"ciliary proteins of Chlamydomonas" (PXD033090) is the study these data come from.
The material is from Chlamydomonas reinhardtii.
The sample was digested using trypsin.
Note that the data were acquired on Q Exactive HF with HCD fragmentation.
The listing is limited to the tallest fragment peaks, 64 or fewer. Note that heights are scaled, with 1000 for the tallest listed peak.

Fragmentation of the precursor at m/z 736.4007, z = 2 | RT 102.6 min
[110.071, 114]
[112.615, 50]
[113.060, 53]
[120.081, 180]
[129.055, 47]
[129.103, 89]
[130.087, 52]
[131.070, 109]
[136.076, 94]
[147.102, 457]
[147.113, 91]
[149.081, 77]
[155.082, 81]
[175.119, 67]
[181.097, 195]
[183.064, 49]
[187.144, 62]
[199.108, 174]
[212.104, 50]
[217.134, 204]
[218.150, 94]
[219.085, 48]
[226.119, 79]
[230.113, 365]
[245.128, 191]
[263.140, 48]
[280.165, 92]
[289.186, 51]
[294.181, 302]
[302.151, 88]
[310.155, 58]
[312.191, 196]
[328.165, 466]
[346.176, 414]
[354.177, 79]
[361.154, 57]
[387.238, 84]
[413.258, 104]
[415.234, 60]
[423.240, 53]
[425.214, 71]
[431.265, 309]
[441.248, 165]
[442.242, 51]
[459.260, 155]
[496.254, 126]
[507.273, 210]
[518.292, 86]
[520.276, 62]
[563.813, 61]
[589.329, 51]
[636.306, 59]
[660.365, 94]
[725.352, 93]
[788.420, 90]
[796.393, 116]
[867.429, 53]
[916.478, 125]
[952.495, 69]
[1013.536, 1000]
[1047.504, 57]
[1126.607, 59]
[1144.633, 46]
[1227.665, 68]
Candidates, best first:
1) FPTLPGAGAAASAAAAK (0.99)
Modifications: none
Formula: C66H106N18O20
Matched intensity: 69%
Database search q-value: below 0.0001
Protein: Deleted in lung and esophageal cancer protein 1 Ig-like domain-containing protein (CHLRE_06g296850v5, A0A2K3DQM4)
Location: 2027-2043
Measured neutral mass: 1470.787 Da
Residues whose order the peaks leave open: F1-P2, G6-A7, G8-A9
Fragment assignments:
1013.536 → y13
328.165 → b3-H2O
346.176 → b3
230.113 → int(AAS)
431.265 → y5
294.181 → int(PTL-H2O)
507.273 → y13++
217.134 → a2
312.191 → int(PTL)
181.097 → int(PT-H2O)
245.128 → b2
120.081 → immonium F
199.108 → int(PT)
441.248 → b4-H2O
459.260 → b4
916.478 → y12
218.150 → y2
660.365 → y8
147.113 → y1
788.420 → y10
129.103 → y1-H2O
518.292 → y6
155.082 → int(PG)
354.177 → int(PGAGA)
226.119 → int(PGA)
425.214 → int(PGAGAA)
1227.665 → y15
563.813 → y14++
130.087 → y1-NH3
289.186 → y3
589.329 → y7
212.104 → int(AAS-H2O)